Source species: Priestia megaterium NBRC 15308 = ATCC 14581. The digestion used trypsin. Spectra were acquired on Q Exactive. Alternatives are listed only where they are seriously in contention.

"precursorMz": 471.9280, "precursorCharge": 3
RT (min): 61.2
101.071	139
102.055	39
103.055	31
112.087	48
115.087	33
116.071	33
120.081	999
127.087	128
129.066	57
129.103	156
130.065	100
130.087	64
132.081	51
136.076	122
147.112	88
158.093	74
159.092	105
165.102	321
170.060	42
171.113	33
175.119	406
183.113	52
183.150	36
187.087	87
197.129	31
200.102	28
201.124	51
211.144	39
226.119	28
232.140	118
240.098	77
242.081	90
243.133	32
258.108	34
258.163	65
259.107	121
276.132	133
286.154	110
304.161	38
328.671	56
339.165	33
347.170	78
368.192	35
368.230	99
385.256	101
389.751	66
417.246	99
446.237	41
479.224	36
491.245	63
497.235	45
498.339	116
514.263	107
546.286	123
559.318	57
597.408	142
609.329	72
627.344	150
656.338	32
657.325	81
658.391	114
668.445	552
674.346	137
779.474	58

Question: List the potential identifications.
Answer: KGAEQLLQELER
Confidence in the match: very high, 99%
Not ruled out: none close

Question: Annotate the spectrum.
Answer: 101.071 immonium Q; 102.055 immonium E; 112.087 immonium R-NH3; 120.081 b3-H2O++; 158.093 y1-NH3; 175.119 y1; 240.098 int(GAE-H2O); 258.108 int(GAE); 286.154 y2-H2O; 304.161 y2; 328.671 y5-H2O++; 368.192 b4-H2O; 417.246 y3; 497.235 b5-NH3; 514.263 b5; 546.286 y4; 609.329 b6-H2O; 627.344 b6; 656.338 y5-H2O; 657.325 y5-NH3; 674.346 y5
Apparently also in the isolation window: FQAVLPLR [z=2] - 276.132 b2; 347.170 b3; 385.256 y3; 446.237 b4; 498.339 y4; 597.408 y5; 668.445 y6